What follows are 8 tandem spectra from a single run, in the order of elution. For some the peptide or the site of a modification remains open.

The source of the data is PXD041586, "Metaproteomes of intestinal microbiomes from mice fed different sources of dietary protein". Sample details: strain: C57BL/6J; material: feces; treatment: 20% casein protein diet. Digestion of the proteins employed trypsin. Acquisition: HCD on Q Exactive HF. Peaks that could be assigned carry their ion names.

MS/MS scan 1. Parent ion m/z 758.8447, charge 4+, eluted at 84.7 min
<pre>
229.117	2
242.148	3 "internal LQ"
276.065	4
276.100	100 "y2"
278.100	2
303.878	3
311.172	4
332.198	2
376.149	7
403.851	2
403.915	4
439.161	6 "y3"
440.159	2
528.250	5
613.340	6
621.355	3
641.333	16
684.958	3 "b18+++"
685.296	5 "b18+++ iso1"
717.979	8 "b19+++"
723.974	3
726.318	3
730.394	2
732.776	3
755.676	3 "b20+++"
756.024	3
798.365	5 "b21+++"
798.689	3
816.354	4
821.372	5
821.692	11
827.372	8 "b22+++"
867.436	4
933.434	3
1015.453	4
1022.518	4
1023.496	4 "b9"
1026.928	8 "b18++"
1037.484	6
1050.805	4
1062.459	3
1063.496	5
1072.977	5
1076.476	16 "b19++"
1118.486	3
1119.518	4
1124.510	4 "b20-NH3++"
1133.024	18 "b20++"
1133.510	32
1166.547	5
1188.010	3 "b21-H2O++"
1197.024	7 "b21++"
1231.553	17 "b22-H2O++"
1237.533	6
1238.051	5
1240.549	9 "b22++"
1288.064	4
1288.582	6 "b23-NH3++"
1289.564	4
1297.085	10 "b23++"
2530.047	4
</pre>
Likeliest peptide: GKDGKEFNFC[Carbamidomethyl]SSNTVHEDVLQSLYPC[Carbamidomethyl] picked at isotope +1, probability 90%
Modifications: carbamidomethylation on C10 and carbamidomethylation on C26
From protein: Pancreatic lipase-related protein 2 (Pnliprp2, P17892)
Protein positions: 457-482

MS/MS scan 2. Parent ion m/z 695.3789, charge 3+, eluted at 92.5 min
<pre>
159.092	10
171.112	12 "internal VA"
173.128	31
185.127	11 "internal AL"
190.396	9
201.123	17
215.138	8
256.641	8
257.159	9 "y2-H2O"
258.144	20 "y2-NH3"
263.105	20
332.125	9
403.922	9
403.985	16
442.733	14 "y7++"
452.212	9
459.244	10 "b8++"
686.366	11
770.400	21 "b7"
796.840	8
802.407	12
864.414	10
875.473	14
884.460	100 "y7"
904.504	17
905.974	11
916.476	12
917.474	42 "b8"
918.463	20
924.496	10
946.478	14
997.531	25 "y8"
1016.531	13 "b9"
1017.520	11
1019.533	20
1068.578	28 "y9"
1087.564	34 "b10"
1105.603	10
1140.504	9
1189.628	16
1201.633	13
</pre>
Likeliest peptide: KLQVN[Deamidated]GEFVALPFHLDQK, probability 85%
Modifications: deamidation on N5
From protein: Mucin-2 (Fcgbp, E9Q9C6)
Protein positions: 1730-1747

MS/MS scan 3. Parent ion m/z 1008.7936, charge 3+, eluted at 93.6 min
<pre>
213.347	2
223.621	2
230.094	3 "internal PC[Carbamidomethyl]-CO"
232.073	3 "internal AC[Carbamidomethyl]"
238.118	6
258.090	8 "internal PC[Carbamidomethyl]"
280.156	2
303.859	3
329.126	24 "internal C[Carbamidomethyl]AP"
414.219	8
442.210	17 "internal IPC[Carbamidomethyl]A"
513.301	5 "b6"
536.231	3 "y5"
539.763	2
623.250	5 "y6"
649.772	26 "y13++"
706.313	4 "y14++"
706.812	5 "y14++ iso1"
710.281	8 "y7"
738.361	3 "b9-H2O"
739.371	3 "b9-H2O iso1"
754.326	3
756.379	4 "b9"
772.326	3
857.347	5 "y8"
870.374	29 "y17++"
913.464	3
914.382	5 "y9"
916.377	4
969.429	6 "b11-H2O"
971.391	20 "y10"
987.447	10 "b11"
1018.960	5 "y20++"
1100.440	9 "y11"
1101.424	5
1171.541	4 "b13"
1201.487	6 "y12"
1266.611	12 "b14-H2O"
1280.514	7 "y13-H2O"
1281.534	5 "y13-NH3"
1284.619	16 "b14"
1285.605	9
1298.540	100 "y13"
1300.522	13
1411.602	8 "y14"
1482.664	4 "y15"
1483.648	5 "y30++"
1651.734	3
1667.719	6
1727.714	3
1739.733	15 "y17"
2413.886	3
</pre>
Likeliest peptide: GGSVLVGDAC[Carbamidomethyl]APSIPC[Carbamidomethyl]ALPTEGGFSSC[Carbamidomethyl]SGGR picked at isotope +1, probability 99%
Modifications: carbamidomethylation on C10, carbamidomethylation on C16 and carbamidomethylation on C27
From protein: Keratin, type II cuticular Hb4 (Krt84, Q99M73)
Protein positions: 553-583

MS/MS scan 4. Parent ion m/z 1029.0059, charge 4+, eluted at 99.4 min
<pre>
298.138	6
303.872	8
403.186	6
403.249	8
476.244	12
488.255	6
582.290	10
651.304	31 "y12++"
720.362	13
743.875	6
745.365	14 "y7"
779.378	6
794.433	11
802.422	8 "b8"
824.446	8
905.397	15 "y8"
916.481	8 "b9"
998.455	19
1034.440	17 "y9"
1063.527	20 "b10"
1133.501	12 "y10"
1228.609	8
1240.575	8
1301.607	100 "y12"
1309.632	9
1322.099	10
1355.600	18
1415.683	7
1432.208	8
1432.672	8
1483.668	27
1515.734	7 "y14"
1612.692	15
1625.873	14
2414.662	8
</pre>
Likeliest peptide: SGKDITTVNFPPALASGGGYTM[Oxidation]SSQLTLPAVEC[Carbamidomethyl]PEGESVK picked at isotope +1, probability 60%

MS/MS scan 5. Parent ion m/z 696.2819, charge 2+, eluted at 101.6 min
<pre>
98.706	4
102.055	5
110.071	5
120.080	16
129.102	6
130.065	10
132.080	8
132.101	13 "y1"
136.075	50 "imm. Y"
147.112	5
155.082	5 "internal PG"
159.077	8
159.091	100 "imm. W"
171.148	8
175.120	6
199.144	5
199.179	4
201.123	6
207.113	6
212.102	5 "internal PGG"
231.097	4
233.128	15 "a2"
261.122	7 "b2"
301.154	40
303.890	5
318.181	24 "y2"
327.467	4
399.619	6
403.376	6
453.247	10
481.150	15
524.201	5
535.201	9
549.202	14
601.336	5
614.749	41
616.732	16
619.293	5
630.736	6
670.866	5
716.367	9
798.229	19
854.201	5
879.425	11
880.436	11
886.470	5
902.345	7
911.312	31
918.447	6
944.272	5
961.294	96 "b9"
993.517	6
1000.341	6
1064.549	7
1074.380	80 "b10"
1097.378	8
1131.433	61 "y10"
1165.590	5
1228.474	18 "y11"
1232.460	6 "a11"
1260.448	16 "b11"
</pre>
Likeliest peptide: YPGGDC[Carbamidomethyl]SSDIWI + a sodium ion in place of a proton (+21.982 Da) (site open), probability 40%

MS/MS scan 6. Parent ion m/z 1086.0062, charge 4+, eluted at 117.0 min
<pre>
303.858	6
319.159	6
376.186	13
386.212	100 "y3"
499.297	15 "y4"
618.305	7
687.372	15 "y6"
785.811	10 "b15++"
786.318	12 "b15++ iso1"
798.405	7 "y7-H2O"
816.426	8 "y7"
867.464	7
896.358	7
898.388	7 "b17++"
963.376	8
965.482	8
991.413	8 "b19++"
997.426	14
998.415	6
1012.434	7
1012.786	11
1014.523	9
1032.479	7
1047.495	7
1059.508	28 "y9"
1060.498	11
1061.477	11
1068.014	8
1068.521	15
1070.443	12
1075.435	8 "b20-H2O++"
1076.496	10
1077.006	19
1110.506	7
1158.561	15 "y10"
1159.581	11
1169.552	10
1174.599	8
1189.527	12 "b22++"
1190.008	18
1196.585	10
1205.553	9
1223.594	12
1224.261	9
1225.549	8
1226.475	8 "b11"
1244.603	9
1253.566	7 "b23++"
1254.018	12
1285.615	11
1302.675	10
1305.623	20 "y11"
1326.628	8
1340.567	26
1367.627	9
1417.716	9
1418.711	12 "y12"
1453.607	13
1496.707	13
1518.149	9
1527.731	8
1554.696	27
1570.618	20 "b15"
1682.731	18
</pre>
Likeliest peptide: EDAGHYQC[Carbamidomethyl]GAHSSGLPQEGWPIQTWQLFVNEESTIPNR picked at isotope +2, probability 85%
Modifications: carbamidomethylation on C8
From protein: Polymeric immunoglobulin receptor (Pigr, O70570)
Protein positions: 317-354

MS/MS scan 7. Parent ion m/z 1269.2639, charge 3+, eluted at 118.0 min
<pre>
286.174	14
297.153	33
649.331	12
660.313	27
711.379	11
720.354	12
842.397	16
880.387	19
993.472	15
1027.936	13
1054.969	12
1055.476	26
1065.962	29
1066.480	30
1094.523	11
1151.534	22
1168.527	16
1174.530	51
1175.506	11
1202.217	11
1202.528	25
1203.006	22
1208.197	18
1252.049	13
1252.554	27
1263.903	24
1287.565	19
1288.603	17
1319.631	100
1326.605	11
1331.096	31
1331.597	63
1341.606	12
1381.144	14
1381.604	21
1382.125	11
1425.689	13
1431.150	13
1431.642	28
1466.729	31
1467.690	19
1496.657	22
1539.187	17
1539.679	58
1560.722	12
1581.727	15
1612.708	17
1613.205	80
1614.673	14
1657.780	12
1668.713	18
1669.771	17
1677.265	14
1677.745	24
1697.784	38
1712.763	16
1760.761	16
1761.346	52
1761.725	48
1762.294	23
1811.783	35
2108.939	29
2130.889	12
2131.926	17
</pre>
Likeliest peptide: no confident match

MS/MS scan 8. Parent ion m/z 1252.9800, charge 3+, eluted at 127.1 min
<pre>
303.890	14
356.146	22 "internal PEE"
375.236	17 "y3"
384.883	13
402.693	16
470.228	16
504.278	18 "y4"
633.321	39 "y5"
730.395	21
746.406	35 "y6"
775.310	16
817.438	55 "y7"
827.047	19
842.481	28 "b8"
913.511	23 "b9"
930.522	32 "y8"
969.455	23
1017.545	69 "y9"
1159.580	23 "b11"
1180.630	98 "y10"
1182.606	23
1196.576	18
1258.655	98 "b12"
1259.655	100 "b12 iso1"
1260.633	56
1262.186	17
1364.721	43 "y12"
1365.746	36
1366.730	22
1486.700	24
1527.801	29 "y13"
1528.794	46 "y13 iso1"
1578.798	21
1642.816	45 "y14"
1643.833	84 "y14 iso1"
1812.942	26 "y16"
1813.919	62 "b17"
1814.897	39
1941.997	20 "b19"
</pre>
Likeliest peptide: KMGELGLLAMDVPEELSGAGLDYLAYSIALEEISR picked at isotope +3, probability 99%
Modifications: none
From protein: Short-chain specific acyl-CoA dehydrogenase, mitochondrial (Acads, Q07417)
Protein positions: 73-107